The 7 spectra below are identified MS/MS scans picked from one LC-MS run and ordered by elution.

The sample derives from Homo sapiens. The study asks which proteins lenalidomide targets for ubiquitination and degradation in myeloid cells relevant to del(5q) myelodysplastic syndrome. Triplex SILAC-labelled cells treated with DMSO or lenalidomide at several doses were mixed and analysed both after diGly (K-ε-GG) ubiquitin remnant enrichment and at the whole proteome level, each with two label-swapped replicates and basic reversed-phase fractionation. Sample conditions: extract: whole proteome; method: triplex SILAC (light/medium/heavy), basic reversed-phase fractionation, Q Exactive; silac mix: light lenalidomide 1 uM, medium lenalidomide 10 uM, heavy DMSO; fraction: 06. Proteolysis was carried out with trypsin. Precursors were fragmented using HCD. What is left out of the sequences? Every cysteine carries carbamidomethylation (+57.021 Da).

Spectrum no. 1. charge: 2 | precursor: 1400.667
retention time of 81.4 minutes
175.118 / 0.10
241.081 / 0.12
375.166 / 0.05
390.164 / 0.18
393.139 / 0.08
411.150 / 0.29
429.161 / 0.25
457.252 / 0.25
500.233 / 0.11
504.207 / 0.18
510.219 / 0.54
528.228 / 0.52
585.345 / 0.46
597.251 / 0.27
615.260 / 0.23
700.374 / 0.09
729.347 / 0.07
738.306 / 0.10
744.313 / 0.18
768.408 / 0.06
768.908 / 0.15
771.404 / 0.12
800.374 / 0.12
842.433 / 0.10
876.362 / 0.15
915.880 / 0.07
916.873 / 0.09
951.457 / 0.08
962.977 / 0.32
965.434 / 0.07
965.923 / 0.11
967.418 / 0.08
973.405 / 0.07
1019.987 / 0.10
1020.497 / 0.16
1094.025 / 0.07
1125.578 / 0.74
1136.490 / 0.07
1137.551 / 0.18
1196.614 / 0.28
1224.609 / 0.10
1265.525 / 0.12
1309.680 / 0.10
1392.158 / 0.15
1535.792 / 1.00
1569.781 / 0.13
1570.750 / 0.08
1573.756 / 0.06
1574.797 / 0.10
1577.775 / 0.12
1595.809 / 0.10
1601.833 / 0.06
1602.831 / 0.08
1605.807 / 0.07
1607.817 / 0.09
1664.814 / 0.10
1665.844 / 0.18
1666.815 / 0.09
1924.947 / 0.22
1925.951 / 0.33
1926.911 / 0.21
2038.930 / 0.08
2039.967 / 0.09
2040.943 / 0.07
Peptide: [Gln->pyro-Glu]-QESTVSFNPYEPELAPWAADKGPQR (0.99)
Observed mass: 2799.319 Da
Ions assigned:
175.118 / 0.10 <y1>
241.081 / 0.12 <b2>
375.166 / 0.05 <int NPY>
390.164 / 0.18 <int PYE>
393.139 / 0.08 <none>
411.150 / 0.29 <b4-H2O>
429.161 / 0.25 <b4>
457.252 / 0.25 <y4>
500.233 / 0.11 <a5>
504.207 / 0.18 <int NPYE>
510.219 / 0.54 <b5-H2O>
528.228 / 0.52 <b5>
585.345 / 0.46 <y5>
597.251 / 0.27 <b6-H2O>
615.260 / 0.23 <b6>
700.374 / 0.09 <y6>
729.347 / 0.07 <int PYEPEL>
738.306 / 0.10 <none>
744.313 / 0.18 <b7-H2O>
768.408 / 0.06 <y14 2+>
768.908 / 0.15 <none>
771.404 / 0.12 <y7>
800.374 / 0.12 <none>
842.433 / 0.10 <y8>
876.362 / 0.15 <b8>
915.880 / 0.07 <none>
916.873 / 0.09 <none>
951.457 / 0.08 <none>
962.977 / 0.32 <y17 2+>
965.434 / 0.07 <none>
965.923 / 0.11 <none>
967.418 / 0.08 <none>
973.405 / 0.07 <none>
1019.987 / 0.10 <y18 2+>
1020.497 / 0.16 <y18 2+ iso1>
1094.025 / 0.07 <none>
1125.578 / 0.74 <y10>
1136.490 / 0.07 <b10>
1137.551 / 0.18 <none>
1196.614 / 0.28 <y11>
1224.609 / 0.10 <none>
1265.525 / 0.12 <b11>
1309.680 / 0.10 <y12>
1392.158 / 0.15 <p-NH3 2+>
1535.792 / 1.00 <y14>
1569.781 / 0.13 <none>
1570.750 / 0.08 <none>
1573.756 / 0.06 <none>
1574.797 / 0.10 <none>
1577.775 / 0.12 <none>
1595.809 / 0.10 <none>
1601.833 / 0.06 <none>
1602.831 / 0.08 <none>
1605.807 / 0.07 <none>
1607.817 / 0.09 <none>
1664.814 / 0.10 <y15>
1665.844 / 0.18 <none>
1666.815 / 0.09 <none>
1924.947 / 0.22 <y17>
1925.951 / 0.33 <y17 iso1>
1926.911 / 0.21 <none>
2038.930 / 0.08 <none>
2039.967 / 0.09 <none>
2040.943 / 0.07 <none>

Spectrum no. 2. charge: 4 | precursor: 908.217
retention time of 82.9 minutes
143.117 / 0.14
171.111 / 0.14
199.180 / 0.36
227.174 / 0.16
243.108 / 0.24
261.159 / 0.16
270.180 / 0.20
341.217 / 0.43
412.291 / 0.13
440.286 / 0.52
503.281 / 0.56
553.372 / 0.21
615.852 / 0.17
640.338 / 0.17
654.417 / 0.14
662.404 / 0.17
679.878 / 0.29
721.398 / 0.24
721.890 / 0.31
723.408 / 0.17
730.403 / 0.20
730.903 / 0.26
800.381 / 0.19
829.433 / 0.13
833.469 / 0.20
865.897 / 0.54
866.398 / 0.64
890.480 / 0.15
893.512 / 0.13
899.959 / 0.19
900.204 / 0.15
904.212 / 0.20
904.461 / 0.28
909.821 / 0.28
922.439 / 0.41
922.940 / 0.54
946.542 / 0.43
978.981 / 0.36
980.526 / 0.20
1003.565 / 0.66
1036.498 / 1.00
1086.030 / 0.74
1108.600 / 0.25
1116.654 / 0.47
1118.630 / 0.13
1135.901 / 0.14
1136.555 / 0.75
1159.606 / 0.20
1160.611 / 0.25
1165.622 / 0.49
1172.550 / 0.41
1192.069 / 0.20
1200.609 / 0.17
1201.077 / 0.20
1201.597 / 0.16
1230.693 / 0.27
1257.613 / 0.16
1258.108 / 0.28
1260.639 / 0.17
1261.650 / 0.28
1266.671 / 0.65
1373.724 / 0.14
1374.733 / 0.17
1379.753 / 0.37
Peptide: LIGQHLNGLGLNQTVDLLMQESGCRLEHPSATK (0.99)
Observed mass: 3628.839 Da
Ions assigned:
143.117 / 0.14 <int IG-CO>
171.111 / 0.14 <int IG>
199.180 / 0.36 <a2>
227.174 / 0.16 <b2>
243.108 / 0.24 <int NQ>
261.159 / 0.16 <none>
270.180 / 0.20 <none>
341.217 / 0.43 <int GLGL>
412.291 / 0.13 <none>
440.286 / 0.52 <none>
503.281 / 0.56 <y5>
553.372 / 0.21 <none>
615.852 / 0.17 <b12 2+>
640.338 / 0.17 <y6>
654.417 / 0.14 <none>
662.404 / 0.17 <b6>
679.878 / 0.29 <b13 2+>
721.398 / 0.24 <b14-H2O 2+>
721.890 / 0.31 <b14-NH3 2+>
723.408 / 0.17 <none>
730.403 / 0.20 <b14 2+>
730.903 / 0.26 <b14 2+ iso1>
800.381 / 0.19 <y14 2+>
829.433 / 0.13 <none>
833.469 / 0.20 <b8>
865.897 / 0.54 <y15 2+>
866.398 / 0.64 <y15 2+ iso1>
890.480 / 0.15 <none>
893.512 / 0.13 <none>
899.959 / 0.19 <none>
900.204 / 0.15 <none>
904.212 / 0.20 <none>
904.461 / 0.28 <none>
909.821 / 0.28 <none>
922.439 / 0.41 <y16 2+>
922.940 / 0.54 <y16 2+ iso1>
946.542 / 0.43 <b9>
978.981 / 0.36 <y17 2+>
980.526 / 0.20 <none>
1003.565 / 0.66 <b10>
1036.498 / 1.00 <y18 2+>
1086.030 / 0.74 <y19 2+>
1108.600 / 0.25 <none>
1116.654 / 0.47 <b11>
1118.630 / 0.13 <none>
1135.901 / 0.14 <none>
1136.555 / 0.75 <y20 2+>
1159.606 / 0.20 <none>
1160.611 / 0.25 <none>
1165.622 / 0.49 <none>
1172.550 / 0.41 <none>
1192.069 / 0.20 <y21-NH3 2+>
1200.609 / 0.17 <none>
1201.077 / 0.20 <none>
1201.597 / 0.16 <none>
1230.693 / 0.27 <b12>
1257.613 / 0.16 <y22 2+>
1258.108 / 0.28 <y22 2+ iso1>
1260.639 / 0.17 <none>
1261.650 / 0.28 <none>
1266.671 / 0.65 <none>
1373.724 / 0.14 <none>
1374.733 / 0.17 <none>
1379.753 / 0.37 <none>

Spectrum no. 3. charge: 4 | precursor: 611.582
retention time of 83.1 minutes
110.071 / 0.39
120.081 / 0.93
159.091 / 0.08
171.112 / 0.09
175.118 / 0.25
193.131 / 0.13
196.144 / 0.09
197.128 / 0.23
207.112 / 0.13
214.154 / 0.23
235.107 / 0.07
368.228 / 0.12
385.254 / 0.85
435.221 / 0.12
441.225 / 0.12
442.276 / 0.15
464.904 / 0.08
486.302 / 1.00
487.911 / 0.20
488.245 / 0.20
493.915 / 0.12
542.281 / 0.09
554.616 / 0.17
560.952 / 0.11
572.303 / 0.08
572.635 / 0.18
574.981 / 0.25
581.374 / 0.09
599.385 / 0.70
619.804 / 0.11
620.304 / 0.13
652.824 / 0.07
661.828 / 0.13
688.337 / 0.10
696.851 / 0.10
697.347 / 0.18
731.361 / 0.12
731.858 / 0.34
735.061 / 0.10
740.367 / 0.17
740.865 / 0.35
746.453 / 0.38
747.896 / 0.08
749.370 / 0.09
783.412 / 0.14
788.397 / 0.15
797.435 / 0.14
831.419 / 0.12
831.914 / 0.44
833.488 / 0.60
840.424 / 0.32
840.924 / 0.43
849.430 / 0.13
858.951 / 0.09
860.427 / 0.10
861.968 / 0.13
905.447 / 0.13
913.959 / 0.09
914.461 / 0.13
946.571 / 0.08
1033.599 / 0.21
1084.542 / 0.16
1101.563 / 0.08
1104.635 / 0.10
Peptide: QLGAAERDFIHTASISFLTPLR (0.90)
Observed mass: 2442.299 Da
Ions assigned:
110.071 / 0.39 <imm(H)>
120.081 / 0.93 <imm(F)>
159.091 / 0.08 <none>
171.112 / 0.09 <int LG>
175.118 / 0.25 <y1>
193.131 / 0.13 <y3 2+>
196.144 / 0.09 <none>
197.128 / 0.23 <none>
207.112 / 0.13 <int SF-CO>
214.154 / 0.23 <a2>
235.107 / 0.07 <int SF>
368.228 / 0.12 <y3-NH3>
385.254 / 0.85 <y3>
435.221 / 0.12 <int SISF>
441.225 / 0.12 <none>
442.276 / 0.15 <none>
464.904 / 0.08 <none>
486.302 / 1.00 <y4>
487.911 / 0.20 <none>
488.245 / 0.20 <none>
493.915 / 0.12 <none>
542.281 / 0.09 <b10-H2O 2+>
554.616 / 0.17 <none>
560.952 / 0.11 <none>
572.303 / 0.08 <none>
572.635 / 0.18 <none>
574.981 / 0.25 <none>
581.374 / 0.09 <y5-H2O>
599.385 / 0.70 <y5>
619.804 / 0.11 <none>
620.304 / 0.13 <none>
652.824 / 0.07 <none>
661.828 / 0.13 <b12-NH3 2+>
688.337 / 0.10 <none>
696.851 / 0.10 <b13-H2O 2+>
697.347 / 0.18 <b13-NH3 2+>
731.361 / 0.12 <none>
731.858 / 0.34 <none>
735.061 / 0.10 <none>
740.367 / 0.17 <b14-H2O 2+>
740.865 / 0.35 <b14-NH3 2+>
746.453 / 0.38 <y6>
747.896 / 0.08 <none>
749.370 / 0.09 <b14 2+>
783.412 / 0.14 <none>
788.397 / 0.15 <none>
797.435 / 0.14 <none>
831.419 / 0.12 <none>
831.914 / 0.44 <none>
833.488 / 0.60 <y7>
840.424 / 0.32 <b16-H2O 2+>
840.924 / 0.43 <b16-NH3 2+>
849.430 / 0.13 <b16 2+>
858.951 / 0.09 <none>
860.427 / 0.10 <none>
861.968 / 0.13 <none>
905.447 / 0.13 <none>
913.959 / 0.09 <b17-H2O 2+>
914.461 / 0.13 <b17-H2O 2+ iso1>
946.571 / 0.08 <y8>
1033.599 / 0.21 <y9>
1084.542 / 0.16 <b10-NH3>
1101.563 / 0.08 <b10>
1104.635 / 0.10 <y10>

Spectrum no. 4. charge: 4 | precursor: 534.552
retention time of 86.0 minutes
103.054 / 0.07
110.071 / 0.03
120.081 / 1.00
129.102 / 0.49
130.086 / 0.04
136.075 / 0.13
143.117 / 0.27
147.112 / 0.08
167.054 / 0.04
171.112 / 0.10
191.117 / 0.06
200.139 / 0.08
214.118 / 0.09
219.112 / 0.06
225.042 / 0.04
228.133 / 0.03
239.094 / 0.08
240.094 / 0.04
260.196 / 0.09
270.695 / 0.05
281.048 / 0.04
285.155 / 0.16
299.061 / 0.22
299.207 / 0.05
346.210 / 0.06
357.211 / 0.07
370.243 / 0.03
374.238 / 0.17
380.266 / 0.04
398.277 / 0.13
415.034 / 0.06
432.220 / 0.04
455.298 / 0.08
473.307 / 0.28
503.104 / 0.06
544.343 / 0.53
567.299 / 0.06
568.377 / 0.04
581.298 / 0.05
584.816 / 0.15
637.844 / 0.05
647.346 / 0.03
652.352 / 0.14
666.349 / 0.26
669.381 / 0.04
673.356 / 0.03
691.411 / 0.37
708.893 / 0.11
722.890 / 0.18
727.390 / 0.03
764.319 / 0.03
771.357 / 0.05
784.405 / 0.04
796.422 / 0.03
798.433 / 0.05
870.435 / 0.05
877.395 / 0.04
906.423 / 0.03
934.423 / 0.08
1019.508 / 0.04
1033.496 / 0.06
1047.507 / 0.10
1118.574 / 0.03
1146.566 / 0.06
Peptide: GLKVGIDDVRDYLFAVNIK (0.99)
Observed mass: 2134.179 Da
Ions assigned:
103.054 / 0.07 <none>
110.071 / 0.03 <none>
120.081 / 1.00 <imm(F)>
129.102 / 0.49 <y1-H2O>
130.086 / 0.04 <y1-NH3>
136.075 / 0.13 <imm(Y)>
143.117 / 0.27 <a2>
147.112 / 0.08 <y1>
167.054 / 0.04 <none>
171.112 / 0.10 <b2>
191.117 / 0.06 <int FA-CO>
200.139 / 0.08 <int NI-CO>
214.118 / 0.09 <int VN>
219.112 / 0.06 <int FA>
225.042 / 0.04 <none>
228.133 / 0.03 <int NI>
239.094 / 0.08 <none>
240.094 / 0.04 <none>
260.196 / 0.09 <y2>
270.695 / 0.05 <none>
281.048 / 0.04 <none>
285.155 / 0.16 <int AVN>
299.061 / 0.22 <none>
299.207 / 0.05 <b3>
346.210 / 0.06 <y6 2+>
357.211 / 0.07 <y3-NH3>
370.243 / 0.03 <none>
374.238 / 0.17 <y3>
380.266 / 0.04 <b4-H2O>
398.277 / 0.13 <b4>
415.034 / 0.06 <none>
432.220 / 0.04 <int FAVN>
455.298 / 0.08 <b5>
473.307 / 0.28 <y4>
503.104 / 0.06 <none>
544.343 / 0.53 <y5>
567.299 / 0.06 <none>
568.377 / 0.04 <b6>
581.298 / 0.05 <none>
584.816 / 0.15 <b11 2+>
637.844 / 0.05 <none>
647.346 / 0.03 <none>
652.352 / 0.14 <none>
666.349 / 0.26 <b12 2+>
669.381 / 0.04 <y11 2+>
673.356 / 0.03 <none>
691.411 / 0.37 <y6>
708.893 / 0.11 <none>
722.890 / 0.18 <b13 2+>
727.390 / 0.03 <none>
764.319 / 0.03 <none>
771.357 / 0.05 <none>
784.405 / 0.04 <y13 2+>
796.422 / 0.03 <b14 2+>
798.433 / 0.05 <b8>
870.435 / 0.05 <none>
877.395 / 0.04 <none>
906.423 / 0.03 <none>
934.423 / 0.08 <none>
1019.508 / 0.04 <none>
1033.496 / 0.06 <none>
1047.507 / 0.10 <none>
1118.574 / 0.03 <none>
1146.566 / 0.06 <none>

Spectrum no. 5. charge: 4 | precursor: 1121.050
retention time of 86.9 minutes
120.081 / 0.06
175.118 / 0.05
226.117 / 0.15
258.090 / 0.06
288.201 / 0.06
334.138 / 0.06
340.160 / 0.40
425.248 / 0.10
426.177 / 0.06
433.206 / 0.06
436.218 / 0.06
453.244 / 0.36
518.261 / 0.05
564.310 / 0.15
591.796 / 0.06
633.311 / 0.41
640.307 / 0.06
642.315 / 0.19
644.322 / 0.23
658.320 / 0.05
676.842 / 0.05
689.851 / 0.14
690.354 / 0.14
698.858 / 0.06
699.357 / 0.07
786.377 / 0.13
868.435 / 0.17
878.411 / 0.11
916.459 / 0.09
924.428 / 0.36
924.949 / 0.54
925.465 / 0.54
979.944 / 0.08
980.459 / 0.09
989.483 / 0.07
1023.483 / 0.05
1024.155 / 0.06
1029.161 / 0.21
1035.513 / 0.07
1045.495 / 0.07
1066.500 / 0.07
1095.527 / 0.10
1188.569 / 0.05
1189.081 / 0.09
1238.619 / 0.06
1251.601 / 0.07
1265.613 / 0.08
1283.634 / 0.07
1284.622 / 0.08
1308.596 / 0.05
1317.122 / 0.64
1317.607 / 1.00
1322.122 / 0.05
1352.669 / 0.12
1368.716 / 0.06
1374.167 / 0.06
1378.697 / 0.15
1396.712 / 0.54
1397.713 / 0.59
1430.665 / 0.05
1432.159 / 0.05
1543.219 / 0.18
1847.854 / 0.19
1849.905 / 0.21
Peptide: LGQHAHPFFFTIPQNLPCSVTLQPGPEDTGKACGVDFEIR (0.90)
Observed mass: 4480.171 Da
Ions assigned:
120.081 / 0.06 <imm(F)>
175.118 / 0.05 <y1>
226.117 / 0.15 <int PQ>
258.090 / 0.06 <int PC>
288.201 / 0.06 <y2>
334.138 / 0.06 <none>
340.160 / 0.40 <int PQN>
425.248 / 0.10 <none>
426.177 / 0.06 <none>
433.206 / 0.06 <none>
436.218 / 0.06 <b8-NH3 2+>
453.244 / 0.36 <int IPQN>
518.261 / 0.05 <b9 2+>
564.310 / 0.15 <y4>
591.796 / 0.06 <b10 2+>
633.311 / 0.41 <b11-H2O 2+>
640.307 / 0.06 <int PFFFT>
642.315 / 0.19 <b11 2+>
644.322 / 0.23 <b6>
658.320 / 0.05 <int PCSVTL>
676.842 / 0.05 <y12 2+>
689.851 / 0.14 <b12-H2O 2+>
690.354 / 0.14 <b12-NH3 2+>
698.858 / 0.06 <b12 2+>
699.357 / 0.07 <b12 2+ iso1>
786.377 / 0.13 <none>
868.435 / 0.17 <b15 2+>
878.411 / 0.11 <y24 3+>
916.459 / 0.09 <b16-NH3 2+>
924.428 / 0.36 <y17 2+>
924.949 / 0.54 <none>
925.465 / 0.54 <none>
979.944 / 0.08 <y18-NH3 2+>
980.459 / 0.09 <none>
989.483 / 0.07 <none>
1023.483 / 0.05 <none>
1024.155 / 0.06 <none>
1029.161 / 0.21 <y28 3+>
1035.513 / 0.07 <b9>
1045.495 / 0.07 <none>
1066.500 / 0.07 <y9>
1095.527 / 0.10 <y20 2+>
1188.569 / 0.05 <y22 2+>
1189.081 / 0.09 <y22 2+ iso1>
1238.619 / 0.06 <none>
1251.601 / 0.07 <y11>
1265.613 / 0.08 <b11-H2O>
1283.634 / 0.07 <b11>
1284.622 / 0.08 <none>
1308.596 / 0.05 <y24-NH3 2+>
1317.122 / 0.64 <y24 2+>
1317.607 / 1.00 <none>
1322.122 / 0.05 <none>
1352.669 / 0.12 <y12>
1368.716 / 0.06 <a12>
1374.167 / 0.06 <none>
1378.697 / 0.15 <b12-H2O>
1396.712 / 0.54 <b12>
1397.713 / 0.59 <b12 iso1>
1430.665 / 0.05 <y26 2+>
1432.159 / 0.05 <none>
1543.219 / 0.18 <y28 2+>
1847.854 / 0.19 <y17>
1849.905 / 0.21 <none>

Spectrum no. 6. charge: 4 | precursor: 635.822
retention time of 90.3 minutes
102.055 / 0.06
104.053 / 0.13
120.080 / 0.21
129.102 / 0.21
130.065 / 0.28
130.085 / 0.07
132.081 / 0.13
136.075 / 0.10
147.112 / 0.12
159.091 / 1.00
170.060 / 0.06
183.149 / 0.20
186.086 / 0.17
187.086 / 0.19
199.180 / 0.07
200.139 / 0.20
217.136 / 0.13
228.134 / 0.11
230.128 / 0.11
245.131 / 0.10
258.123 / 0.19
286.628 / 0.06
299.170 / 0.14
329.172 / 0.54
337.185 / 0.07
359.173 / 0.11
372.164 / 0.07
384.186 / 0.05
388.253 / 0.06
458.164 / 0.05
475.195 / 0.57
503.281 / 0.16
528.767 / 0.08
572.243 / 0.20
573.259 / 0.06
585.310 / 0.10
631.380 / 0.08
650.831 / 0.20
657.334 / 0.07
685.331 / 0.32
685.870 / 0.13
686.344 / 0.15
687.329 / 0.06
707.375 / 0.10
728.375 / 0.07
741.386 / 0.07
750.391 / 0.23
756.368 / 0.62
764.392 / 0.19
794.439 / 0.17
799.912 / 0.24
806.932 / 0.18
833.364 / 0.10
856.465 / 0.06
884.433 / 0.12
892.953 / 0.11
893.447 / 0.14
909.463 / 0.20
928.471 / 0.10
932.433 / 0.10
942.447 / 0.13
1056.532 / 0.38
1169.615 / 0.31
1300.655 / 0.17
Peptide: KADCPIAWANLMLFDYKDQLK (0.99)
Observed mass: 2539.259 Da
Ions assigned:
102.055 / 0.06 <none>
104.053 / 0.13 <imm(M)>
120.080 / 0.21 <imm(F)>
129.102 / 0.21 <y1-H2O>
130.065 / 0.28 <none>
130.085 / 0.07 <y1-NH3>
132.081 / 0.13 <none>
136.075 / 0.10 <imm(Y)>
147.112 / 0.12 <y1>
159.091 / 1.00 <imm(W)>
170.060 / 0.06 <none>
183.149 / 0.20 <none>
186.086 / 0.17 <int AN>
187.086 / 0.19 <none>
199.180 / 0.07 <none>
200.139 / 0.20 <b2>
217.136 / 0.13 <int LM-CO>
228.134 / 0.11 <int NL>
230.128 / 0.11 <int AW-CO>
245.131 / 0.10 <int LM>
258.123 / 0.19 <int AW>
286.628 / 0.06 <b5 2+>
299.170 / 0.14 <int ANL>
329.172 / 0.54 <none>
337.185 / 0.07 <none>
359.173 / 0.11 <int NLM>
372.164 / 0.07 <int WAN>
384.186 / 0.05 <none>
388.253 / 0.06 <y3>
458.164 / 0.05 <b4-NH3>
475.195 / 0.57 <b4>
503.281 / 0.16 <y4>
528.767 / 0.08 <y8 2+>
572.243 / 0.20 <b5>
573.259 / 0.06 <none>
585.310 / 0.10 <y9 2+>
631.380 / 0.08 <y5>
650.831 / 0.20 <y10 2+>
657.334 / 0.07 <a6>
685.331 / 0.32 <b6>
685.870 / 0.13 <none>
686.344 / 0.15 <none>
687.329 / 0.06 <none>
707.375 / 0.10 <y11 2+>
728.375 / 0.07 <a7>
741.386 / 0.07 <none>
750.391 / 0.23 <none>
756.368 / 0.62 <b7>
764.392 / 0.19 <y12 2+>
794.439 / 0.17 <y6>
799.912 / 0.24 <y13 2+>
806.932 / 0.18 <none>
833.364 / 0.10 <none>
856.465 / 0.06 <none>
884.433 / 0.12 <y14-NH3 2+>
892.953 / 0.11 <y14 2+>
893.447 / 0.14 <y14 2+ iso1>
909.463 / 0.20 <y7>
928.471 / 0.10 <y15 2+>
932.433 / 0.10 <none>
942.447 / 0.13 <b8>
1056.532 / 0.38 <y8>
1169.615 / 0.31 <y9>
1300.655 / 0.17 <y10>

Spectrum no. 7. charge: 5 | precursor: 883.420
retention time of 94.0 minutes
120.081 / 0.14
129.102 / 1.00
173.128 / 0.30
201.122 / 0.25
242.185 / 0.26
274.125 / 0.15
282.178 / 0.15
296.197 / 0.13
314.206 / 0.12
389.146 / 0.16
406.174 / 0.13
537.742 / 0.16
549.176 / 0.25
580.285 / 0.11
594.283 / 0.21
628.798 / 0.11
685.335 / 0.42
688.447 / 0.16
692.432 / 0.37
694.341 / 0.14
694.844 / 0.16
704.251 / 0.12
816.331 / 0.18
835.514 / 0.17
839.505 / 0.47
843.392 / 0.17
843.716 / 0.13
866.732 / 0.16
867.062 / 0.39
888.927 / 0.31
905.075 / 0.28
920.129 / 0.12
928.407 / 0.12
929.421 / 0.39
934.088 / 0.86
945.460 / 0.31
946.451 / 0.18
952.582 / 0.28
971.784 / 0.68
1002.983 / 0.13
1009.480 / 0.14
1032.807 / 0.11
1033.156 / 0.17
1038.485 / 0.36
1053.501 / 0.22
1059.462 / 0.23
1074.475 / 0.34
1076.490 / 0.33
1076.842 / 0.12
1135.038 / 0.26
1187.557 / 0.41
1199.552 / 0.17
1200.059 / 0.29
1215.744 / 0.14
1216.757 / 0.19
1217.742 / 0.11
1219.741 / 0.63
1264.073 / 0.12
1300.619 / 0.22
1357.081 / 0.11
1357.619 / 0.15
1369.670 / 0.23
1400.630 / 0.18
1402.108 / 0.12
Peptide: LKPECSTEELLSILSDAEEYTDLPVRHNEDHMNSELAK (0.90)
Observed mass: 4412.064 Da
Ions assigned:
120.081 / 0.14 <none>
129.102 / 1.00 <y1-H2O>
173.128 / 0.30 <none>
201.122 / 0.25 <y2-NH3>
242.185 / 0.26 <b2>
274.125 / 0.15 <none>
282.178 / 0.15 <none>
296.197 / 0.13 <none>
314.206 / 0.12 <y3-NH3>
389.146 / 0.16 <none>
406.174 / 0.13 <none>
537.742 / 0.16 <b9 2+>
549.176 / 0.25 <none>
580.285 / 0.11 <none>
594.283 / 0.21 <b10 2+>
628.798 / 0.11 <none>
685.335 / 0.42 <b12-H2O 2+>
688.447 / 0.16 <none>
692.432 / 0.37 <none>
694.341 / 0.14 <b12 2+>
694.844 / 0.16 <b12 2+ iso1>
704.251 / 0.12 <int PECSTE>
816.331 / 0.18 <none>
835.514 / 0.17 <none>
839.505 / 0.47 <none>
843.392 / 0.17 <none>
843.716 / 0.13 <none>
866.732 / 0.16 <y22 3+>
867.062 / 0.39 <y22 3+ iso1>
888.927 / 0.31 <y15 2+>
905.075 / 0.28 <y23 3+>
920.129 / 0.12 <none>
928.407 / 0.12 <b8-NH3>
929.421 / 0.39 <none>
934.088 / 0.86 <y24 3+>
945.460 / 0.31 <y16 2+>
946.451 / 0.18 <none>
952.582 / 0.28 <none>
971.784 / 0.68 <y25 3+>
1002.983 / 0.13 <y17 2+>
1009.480 / 0.14 <y26 3+>
1032.807 / 0.11 <none>
1033.156 / 0.17 <none>
1038.485 / 0.36 <y27 3+>
1053.501 / 0.22 <y18 2+>
1059.462 / 0.23 <none>
1074.475 / 0.34 <b9>
1076.490 / 0.33 <none>
1076.842 / 0.12 <none>
1135.038 / 0.26 <y19 2+>
1187.557 / 0.41 <b10>
1199.552 / 0.17 <y20 2+>
1200.059 / 0.29 <y20 2+ iso1>
1215.744 / 0.14 <none>
1216.757 / 0.19 <none>
1217.742 / 0.11 <none>
1219.741 / 0.63 <none>
1264.073 / 0.12 <y21 2+>
1300.619 / 0.22 <none>
1357.081 / 0.11 <none>
1357.619 / 0.15 <none>
1369.670 / 0.23 <b12-H2O>
1400.630 / 0.18 <y24 2+>
1402.108 / 0.12 <none>